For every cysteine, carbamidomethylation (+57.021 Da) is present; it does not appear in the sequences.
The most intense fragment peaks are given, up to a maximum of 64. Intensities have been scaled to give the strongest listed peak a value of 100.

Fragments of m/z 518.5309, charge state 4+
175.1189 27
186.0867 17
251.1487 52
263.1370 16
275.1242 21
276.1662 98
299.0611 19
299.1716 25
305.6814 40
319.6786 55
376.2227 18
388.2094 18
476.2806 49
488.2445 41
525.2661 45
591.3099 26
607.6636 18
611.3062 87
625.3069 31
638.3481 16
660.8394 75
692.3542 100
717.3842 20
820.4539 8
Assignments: 175.1189 y1; 251.1487 b2; 263.1370 b4^2; 275.1242 int. HH; 276.1662 y2; 319.6786 b5^2; 376.2227 b6^2; 388.2094 b3; 476.2806 y4; 525.2661 b4; 591.3099 y5; 607.6636 y16^3; 611.3062 y11^2; 638.3481 b5; 660.8394 y12^2; 692.3542 y6; 717.3842 y13^2; 820.4539 y7
Possible sequences:
#1 IHHHLLVGENTKTDSITR | 99%
Mods: none; Elemental formula: C89H147N29O28; Theoretical neutral mass: 2070.0970 Da; Error: -1.2 ppm; Source protein: Bifunctional chorismate mutase/prephenate dehydratase (pheA, Q88M06)

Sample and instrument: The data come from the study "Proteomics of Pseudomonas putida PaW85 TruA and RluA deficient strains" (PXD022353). Derived from Pseudomonas putida KT2440. The sample: strain: PaW85 (KT2440 isogenic); material: whole cells; genotype: wild type; medium: M9 glucose + casamino acids; time: mid-log phase. enzyme=trypsin. For these measurements the instrument was LTQ Orbitrap XL.